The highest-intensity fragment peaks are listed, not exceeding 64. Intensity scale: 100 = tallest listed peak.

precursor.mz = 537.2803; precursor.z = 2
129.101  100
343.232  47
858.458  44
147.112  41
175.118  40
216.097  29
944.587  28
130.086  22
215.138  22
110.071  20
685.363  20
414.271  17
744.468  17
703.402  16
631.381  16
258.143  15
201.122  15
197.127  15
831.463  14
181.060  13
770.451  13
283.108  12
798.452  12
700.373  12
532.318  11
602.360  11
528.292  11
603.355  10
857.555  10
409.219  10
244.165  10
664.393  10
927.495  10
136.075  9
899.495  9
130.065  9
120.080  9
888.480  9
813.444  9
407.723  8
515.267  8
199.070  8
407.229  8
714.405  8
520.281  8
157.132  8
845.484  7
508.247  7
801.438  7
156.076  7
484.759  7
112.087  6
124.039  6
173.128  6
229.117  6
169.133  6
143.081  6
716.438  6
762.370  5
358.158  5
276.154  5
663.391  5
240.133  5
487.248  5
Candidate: SQGSSNVAPVK
Estimated confidence: firm, 99%
Modified residues: none
Share of listed intensity explained: 36%
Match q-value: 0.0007
Source protein: Cyclin-dependent kinase 13 (CDK13, Q14004)
Precursor neutral mass: 1072.546 Da
Fragment ions:
y1-H2O	129.101
y1-NH3	130.086
y1	147.112
b2-NH3	199.070
b2	216.097
y3	343.232
y4	414.271
y10-H2O^2+	484.759
y7	714.405
y8	801.438
y9	858.458

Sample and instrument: Sample organism: Homo sapiens. The peptides come from proteins digested with trypsin. How were the spectra acquired? On Orbitrap Exploris 480, using HCD.